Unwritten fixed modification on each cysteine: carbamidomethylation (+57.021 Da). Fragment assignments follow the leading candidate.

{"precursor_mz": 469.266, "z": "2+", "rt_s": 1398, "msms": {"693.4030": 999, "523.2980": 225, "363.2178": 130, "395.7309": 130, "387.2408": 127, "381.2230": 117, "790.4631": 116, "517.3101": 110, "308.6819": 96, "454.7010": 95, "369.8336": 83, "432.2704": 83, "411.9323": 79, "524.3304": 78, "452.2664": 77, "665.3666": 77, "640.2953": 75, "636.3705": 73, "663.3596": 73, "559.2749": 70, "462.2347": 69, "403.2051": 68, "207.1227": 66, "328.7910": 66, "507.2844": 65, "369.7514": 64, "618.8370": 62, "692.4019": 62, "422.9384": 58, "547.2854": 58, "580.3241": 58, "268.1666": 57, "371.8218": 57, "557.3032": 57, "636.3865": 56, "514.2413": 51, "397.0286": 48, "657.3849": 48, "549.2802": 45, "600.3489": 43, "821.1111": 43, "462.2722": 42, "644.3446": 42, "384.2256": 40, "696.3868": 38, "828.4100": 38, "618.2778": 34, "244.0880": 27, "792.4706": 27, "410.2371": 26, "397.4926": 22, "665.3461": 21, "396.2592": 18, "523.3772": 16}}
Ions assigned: 381.2230 -> y3 +PHK, 452.2664 -> y4 +A, 523.2980 -> y5 +A, 636.3865 -> y6 +I, 693.4030 -> y7 +G, 790.4631 -> y8 +P, 395.7309 -> y8^2, 557.3032 -> b6, 268.1666 -> internal-PGI, 410.2371 -> internal-PGIAA
Suggested sequence: FPGIAAPHK (confident)
Mods: none
Elemental formula: C45H68N12O10
Matched intensity: 41%
Bond coverage: 6 of 8
From protein: 4-hydroxy-3-methylbut-2-enyl diphosphate reductase (ispH, Q9A345)
Observed mass: 936.517 Da

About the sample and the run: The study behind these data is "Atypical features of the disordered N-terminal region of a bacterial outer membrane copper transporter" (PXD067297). The sample was prepared from Caulobacter vibrioides NA1000. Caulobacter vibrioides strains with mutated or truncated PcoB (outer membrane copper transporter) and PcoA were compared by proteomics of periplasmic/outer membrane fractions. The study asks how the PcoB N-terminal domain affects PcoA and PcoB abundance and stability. Sample details: strain: NA1000; medium: PYE. Digestion enzyme: trypsin. Acquisition instrument: timsTOF Pro.